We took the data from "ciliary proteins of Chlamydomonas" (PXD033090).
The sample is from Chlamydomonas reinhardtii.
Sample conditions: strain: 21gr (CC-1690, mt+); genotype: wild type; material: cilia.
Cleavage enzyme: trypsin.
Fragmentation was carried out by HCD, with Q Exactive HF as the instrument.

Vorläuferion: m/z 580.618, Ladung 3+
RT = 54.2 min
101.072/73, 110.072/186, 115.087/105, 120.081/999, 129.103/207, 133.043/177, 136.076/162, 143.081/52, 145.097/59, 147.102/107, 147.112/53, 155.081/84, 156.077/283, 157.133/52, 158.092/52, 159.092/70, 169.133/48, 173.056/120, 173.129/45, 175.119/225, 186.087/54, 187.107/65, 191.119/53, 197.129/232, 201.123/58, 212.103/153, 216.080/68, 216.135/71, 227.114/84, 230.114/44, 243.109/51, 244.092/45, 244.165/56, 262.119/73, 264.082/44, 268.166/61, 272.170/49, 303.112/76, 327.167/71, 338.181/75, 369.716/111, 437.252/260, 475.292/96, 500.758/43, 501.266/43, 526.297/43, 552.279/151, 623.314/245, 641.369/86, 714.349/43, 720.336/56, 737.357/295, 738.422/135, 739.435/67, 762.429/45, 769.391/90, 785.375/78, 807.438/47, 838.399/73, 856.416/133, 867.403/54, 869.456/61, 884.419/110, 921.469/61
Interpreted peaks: 115.087 internal AA-CO; 120.081 immonium F; 136.076 immonium Y; 143.081 internal AA; 158.092 y(1)-NH3; 173.056 b(2); 175.119 y(1); 186.087 internal NA; 216.135 internal SK; 230.114 b(5)++; 244.092 b(3); 262.119 internal FN; 327.167 internal PTGA; 338.181 y(2); 437.252 y(3); 552.279 y(4); 623.314 y(5); 714.349 b(8); 720.336 y(6)-NH3; 737.357 y(6); 785.375 b(9); 838.399 b(10)-H2O; 856.416 b(10); 867.403 y(7)-NH3; 884.419 y(7)
First choice: DGASKPTGAAFNADVYR 99%
Modifications: none | Theoretical neutral mass: 1738.8275 Da | Backbone bonds with an ion: 12 of 16 | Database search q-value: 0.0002 | Source protein: Uncharacterized protein (CHLRE_08g367550v5, A0A2K3DGZ5) | Location: 82-98 | Precursor neutral mass: 1738.832 Da